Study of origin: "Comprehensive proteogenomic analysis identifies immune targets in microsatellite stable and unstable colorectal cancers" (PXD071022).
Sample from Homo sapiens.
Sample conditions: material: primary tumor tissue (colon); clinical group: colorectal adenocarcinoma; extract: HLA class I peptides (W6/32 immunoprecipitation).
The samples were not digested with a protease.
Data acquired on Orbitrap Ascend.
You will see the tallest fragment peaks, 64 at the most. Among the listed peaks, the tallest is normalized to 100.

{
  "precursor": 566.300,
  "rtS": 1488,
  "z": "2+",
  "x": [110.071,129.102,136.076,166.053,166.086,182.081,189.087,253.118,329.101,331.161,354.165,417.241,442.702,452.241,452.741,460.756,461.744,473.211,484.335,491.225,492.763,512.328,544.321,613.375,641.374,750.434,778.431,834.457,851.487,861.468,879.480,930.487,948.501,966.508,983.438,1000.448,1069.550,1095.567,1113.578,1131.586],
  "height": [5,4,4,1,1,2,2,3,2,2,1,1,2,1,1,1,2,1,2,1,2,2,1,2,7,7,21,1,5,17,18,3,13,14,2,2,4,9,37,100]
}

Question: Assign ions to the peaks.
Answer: immonium H 110.071, y1 166.086, y2 253.118, y3 354.165, y4-H2O 473.211, a4 484.335, y4 491.225, b4 512.328, a5 613.375, b5 641.374, a6 750.434, b6 778.431, a7 851.487, b7-H2O 861.468, b7 879.480, b8-H2O 948.501, b8 966.508, p 1131.586

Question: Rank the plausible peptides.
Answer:
1. RKNLEHTSF [very strong]

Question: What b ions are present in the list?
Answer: b4, b5, b6, b7 and b8.

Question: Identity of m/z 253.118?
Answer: m/z 253.118 is identified as y2, representing the last 2 residues (SF), charge 1+.

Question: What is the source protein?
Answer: Transmembrane channel-like protein 5 (TMC5, Q6UXY8), residues 185 to 193.

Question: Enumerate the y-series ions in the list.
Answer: y1, y2, y3 and y4.